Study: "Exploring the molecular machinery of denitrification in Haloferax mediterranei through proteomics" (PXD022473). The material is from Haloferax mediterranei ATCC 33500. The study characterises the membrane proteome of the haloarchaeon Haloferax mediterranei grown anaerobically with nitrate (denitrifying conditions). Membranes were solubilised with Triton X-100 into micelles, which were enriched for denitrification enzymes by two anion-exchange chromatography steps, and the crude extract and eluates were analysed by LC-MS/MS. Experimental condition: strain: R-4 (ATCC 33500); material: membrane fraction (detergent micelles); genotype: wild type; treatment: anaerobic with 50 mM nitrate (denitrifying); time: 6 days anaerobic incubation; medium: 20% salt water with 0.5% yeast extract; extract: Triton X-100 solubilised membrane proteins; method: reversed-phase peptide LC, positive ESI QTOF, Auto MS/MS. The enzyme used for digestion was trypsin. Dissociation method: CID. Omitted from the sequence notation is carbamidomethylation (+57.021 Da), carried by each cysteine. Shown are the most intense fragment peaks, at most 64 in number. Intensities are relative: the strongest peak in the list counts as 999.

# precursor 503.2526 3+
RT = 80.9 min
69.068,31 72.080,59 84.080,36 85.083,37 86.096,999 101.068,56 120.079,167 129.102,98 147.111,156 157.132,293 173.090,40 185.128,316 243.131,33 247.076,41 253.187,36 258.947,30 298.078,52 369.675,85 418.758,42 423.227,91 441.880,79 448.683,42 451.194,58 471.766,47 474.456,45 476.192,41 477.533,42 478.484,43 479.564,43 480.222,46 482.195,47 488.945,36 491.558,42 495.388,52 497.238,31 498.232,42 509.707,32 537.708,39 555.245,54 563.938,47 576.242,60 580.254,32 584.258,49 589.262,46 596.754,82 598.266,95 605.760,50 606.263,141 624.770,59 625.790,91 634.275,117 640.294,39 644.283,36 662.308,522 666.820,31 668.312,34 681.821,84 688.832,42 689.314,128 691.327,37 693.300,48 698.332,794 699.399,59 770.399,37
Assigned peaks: 84.080 (Imm-K-NH3), 86.096 (Imm-L/I), 120.079 (Imm-F), 129.102 (y1-H2O), 147.111 (y1), 157.132 (a2), 173.090 (int. TA), 185.128 (b2), 423.227 (y3), 497.238 (p-H2O+++), 555.245 (y9++), 596.754 (y10-H2O++), 605.760 (y10++), 662.308 (y11++), 688.832 (y12-H2O++), 689.314 (y12-NH3++), 770.399 (y6)
Best hit: LALTTAEYLAFEK with a calcium ion in place of two protons (+37.947 Da) (unlocalised) 90%
Protein's organism: Haloferax mediterranei